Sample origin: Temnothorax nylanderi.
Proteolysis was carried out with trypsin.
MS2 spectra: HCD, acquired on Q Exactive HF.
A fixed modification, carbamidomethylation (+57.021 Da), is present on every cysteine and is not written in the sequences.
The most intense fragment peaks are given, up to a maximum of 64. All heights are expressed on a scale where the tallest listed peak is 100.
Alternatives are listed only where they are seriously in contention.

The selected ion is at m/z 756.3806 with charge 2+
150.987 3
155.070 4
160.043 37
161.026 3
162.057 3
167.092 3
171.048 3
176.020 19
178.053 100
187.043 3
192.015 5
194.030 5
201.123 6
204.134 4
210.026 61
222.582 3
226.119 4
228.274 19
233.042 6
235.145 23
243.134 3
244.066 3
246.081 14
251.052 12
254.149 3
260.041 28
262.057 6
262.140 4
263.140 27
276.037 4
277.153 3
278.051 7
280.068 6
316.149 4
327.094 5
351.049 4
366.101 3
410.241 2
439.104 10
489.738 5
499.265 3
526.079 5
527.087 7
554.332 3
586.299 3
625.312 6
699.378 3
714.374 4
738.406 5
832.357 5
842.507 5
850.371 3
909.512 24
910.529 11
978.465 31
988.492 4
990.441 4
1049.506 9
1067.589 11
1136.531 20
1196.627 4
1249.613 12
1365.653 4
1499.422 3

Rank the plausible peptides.
#1 VYLSAPSNRFDDK (confidence 0.98)

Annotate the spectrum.
* 235.15 = a(2)
* 262.14 = y(2)
* 263.14 = b(2)
* 489.74 = y(8)^2+
* 625.31 = y(11)^2+
* 978.47 = y(8)
* 1049.51 = y(9)
* 1136.53 = y(10)
* 1249.61 = y(11)
* 1365.65 = b(12)

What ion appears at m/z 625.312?
m/z 625.312 = y(11)^2+; the last 11 residues (LSAPSNRFDDK), charge 2+.

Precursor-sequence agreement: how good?
Expected m/z 756.3781; deviation +3.3 ppm.

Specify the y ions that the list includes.
y2, y8, y9, y10 and y11.

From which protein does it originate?
Fatty acid synthase (LOC112463257, A0A6J1QTV7, Temnothorax curvispinosus), residues 1201 to 1213.